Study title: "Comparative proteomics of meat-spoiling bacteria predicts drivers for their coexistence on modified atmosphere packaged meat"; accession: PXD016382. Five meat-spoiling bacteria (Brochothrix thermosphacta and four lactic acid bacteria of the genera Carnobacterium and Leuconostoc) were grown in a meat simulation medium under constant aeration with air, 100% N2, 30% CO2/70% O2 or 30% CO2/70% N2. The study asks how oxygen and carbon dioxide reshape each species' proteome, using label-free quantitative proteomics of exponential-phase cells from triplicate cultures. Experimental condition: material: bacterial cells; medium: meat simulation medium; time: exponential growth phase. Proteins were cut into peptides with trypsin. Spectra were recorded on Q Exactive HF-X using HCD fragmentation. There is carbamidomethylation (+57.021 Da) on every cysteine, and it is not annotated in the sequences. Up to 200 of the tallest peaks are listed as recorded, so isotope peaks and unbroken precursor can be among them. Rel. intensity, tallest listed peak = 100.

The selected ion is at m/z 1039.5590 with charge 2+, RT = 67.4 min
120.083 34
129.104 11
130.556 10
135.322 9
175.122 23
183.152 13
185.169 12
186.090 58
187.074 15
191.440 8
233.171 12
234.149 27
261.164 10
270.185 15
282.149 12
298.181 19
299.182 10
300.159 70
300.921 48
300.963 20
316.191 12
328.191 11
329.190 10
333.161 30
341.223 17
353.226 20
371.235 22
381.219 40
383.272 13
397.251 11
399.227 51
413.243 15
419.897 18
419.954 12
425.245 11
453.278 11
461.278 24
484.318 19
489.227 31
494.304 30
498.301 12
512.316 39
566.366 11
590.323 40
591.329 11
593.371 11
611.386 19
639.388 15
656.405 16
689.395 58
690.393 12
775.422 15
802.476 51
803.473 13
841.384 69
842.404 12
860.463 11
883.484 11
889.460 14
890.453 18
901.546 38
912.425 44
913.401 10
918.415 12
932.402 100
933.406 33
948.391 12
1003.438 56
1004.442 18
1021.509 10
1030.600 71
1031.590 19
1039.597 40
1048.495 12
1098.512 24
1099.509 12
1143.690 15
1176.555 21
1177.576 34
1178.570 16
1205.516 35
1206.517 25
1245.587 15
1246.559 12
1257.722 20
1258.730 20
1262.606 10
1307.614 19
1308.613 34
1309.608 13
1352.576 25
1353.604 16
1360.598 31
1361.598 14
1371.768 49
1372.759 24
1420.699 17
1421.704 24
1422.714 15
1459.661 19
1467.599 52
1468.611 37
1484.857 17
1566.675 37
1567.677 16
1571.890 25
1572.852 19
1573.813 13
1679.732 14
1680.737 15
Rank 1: ANFSSSLNNIEVIVENISK
Est. probability: 0.99
Molecular formula: C90H148N24O32
Calculated monoisotopic mass: 2077.0691 Da
Precursor mass error: +16.5 ppm
Cleavages seen: 14 of 18
Cleavage: one end was not made by the enzyme
Stretches of unproven order: A1-N2, N16-I17, S18-K19
Peaks accounted for: 120.083 imm. F, 129.104 y1-H2O, 186.090 b2, 234.149 y2, 333.161 b3, 461.278 y4, 590.323 y5, 591.329 y5 isotope, 689.395 y6, 690.393 y6 isotope, 802.476 y7, 803.473 y7 isotope, 901.546 y8, 918.415 b9-NH3, 1030.600 y9, 1143.690 y10, 1177.576 b11, 1178.570 b11 isotope, 1257.722 y11, 1258.730 y11 isotope, 1371.768 y12, 1484.857 y13, 1571.890 y14